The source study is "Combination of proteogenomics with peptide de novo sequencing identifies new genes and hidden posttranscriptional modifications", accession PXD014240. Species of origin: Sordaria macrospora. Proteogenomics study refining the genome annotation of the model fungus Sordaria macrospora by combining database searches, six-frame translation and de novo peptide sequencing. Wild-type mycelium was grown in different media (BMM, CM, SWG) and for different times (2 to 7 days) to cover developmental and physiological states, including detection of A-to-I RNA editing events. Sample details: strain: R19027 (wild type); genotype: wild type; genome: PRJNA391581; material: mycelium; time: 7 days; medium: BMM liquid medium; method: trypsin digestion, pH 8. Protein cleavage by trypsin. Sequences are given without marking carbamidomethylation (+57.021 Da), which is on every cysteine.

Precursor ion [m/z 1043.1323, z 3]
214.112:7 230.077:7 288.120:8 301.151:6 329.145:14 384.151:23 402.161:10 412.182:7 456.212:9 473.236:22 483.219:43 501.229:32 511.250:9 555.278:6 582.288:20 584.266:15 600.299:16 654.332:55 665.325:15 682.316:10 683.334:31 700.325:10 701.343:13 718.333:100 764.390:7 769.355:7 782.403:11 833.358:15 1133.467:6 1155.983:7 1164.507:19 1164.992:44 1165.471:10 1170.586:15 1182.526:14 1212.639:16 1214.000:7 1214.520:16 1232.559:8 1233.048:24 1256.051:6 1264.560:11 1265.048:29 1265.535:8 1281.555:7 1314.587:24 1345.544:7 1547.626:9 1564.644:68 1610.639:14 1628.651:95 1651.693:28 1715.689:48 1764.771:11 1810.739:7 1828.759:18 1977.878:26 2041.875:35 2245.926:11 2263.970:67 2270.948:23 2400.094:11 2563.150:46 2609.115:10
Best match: TADGGVVTVGGGDGGVLSPGEGGM[Oxidation]NHDPM[Oxidation]NGAGR (confidence 0.90)
Modifications: oxidation on M24 and oxidation on M29 | Formula: C124H199N41O50S2 | Intensity explained: 69% | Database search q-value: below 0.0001 | Protein: Senescence domain-containing protein (SMACR_00747, A0A8S8ZV82) | Position in protein: 462-495 | Precursor neutral mass: 3126.375 Da | Order not fixed by the main ion series: T1-D3, G11-D13, G14-V16, P19-E21, G22-H26, P28-R34
Matched peaks: 230.077 [int DGG], 288.120 [b3], 329.145 [int DGGV], 384.151 [b5-H2O], 402.161 [b5], 473.236 [a6], 483.219 [b6-H2O], 501.229 [b6], 582.288 [b7-H2O], 600.299 [b7], 654.332 [y7-CH4SO], 683.334 [b8-H2O], 701.343 [b8], 718.333 [y7], 769.355 [y8-CH4SO], 782.403 [b9-H2O], 833.358 [y8], 1155.983 [y25-NH3 2+], 1164.507 [y25 2+], 1182.526 [b15-H2O], 1256.051 [y27-NH3 2+], 1264.560 [y27 2+], 1345.544 [y13], 1610.639 [y16-H2O], 1628.651 [y16], 1651.693 [y17-CH4SO], 1715.689 [y17], 1764.771 [y18-CH4SO], 1810.739 [y18-H2O], 1828.759 [y18], 1977.878 [y21-CH4SO], 2041.875 [y21], 2263.970 [y25-CH4SO], 2270.948 [y24], 2563.150 [y28-CH4SO], 2609.115 [y28-H2O]